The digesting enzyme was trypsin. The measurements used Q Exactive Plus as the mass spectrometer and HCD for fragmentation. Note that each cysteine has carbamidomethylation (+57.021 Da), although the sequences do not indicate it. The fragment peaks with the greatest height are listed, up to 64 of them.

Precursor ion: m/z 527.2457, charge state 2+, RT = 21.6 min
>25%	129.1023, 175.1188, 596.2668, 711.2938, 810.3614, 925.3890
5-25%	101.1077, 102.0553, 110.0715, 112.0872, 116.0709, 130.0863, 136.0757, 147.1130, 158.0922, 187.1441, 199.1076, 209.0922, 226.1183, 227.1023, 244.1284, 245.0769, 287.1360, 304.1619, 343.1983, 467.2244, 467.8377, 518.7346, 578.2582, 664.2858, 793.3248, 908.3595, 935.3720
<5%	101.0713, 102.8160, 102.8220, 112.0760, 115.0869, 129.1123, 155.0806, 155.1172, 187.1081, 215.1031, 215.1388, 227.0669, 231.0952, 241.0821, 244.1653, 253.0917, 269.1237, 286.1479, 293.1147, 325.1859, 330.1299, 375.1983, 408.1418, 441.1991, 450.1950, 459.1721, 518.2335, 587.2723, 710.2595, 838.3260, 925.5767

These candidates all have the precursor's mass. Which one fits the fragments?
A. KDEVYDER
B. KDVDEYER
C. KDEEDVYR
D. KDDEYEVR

B, i.e. KDVDEYER. Compare the matched b and y ions: 5 for A, 10 for B, 4 for C and 4 for D.

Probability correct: 99%
Interpreted peaks: 101.1077 a1, 102.0553 immonium E, 112.0872 immonium R-NH3, 129.1123 immonium R, 136.0757 immonium Y, 158.0922 y1-NH3, 175.1188 y1, 187.1081 internal DV-CO, 215.1031 internal DV, 226.1183 b2-H2O, 227.0669 internal DE-H2O, 227.1023 b2-NH3, 244.1284 b2, 245.0769 internal DE, 286.1479 y2-H2O, 287.1360 y2-NH3, 293.1147 internal EY, 304.1619 y2, 325.1859 b3-H2O, 330.1299 internal DVD, 343.1983 b3, 408.1418 internal DEY, 441.1991 b4-NH3, 450.1950 y3-NH3, 459.1721 internal DVDE, 467.2244 y3, 518.7346 precursor-NH3^2, 578.2582 y4-H2O, 587.2723 b5, 596.2668 y4, 711.2938 y5, 810.3614 y6, 908.3595 y7-NH3, 925.3890 y7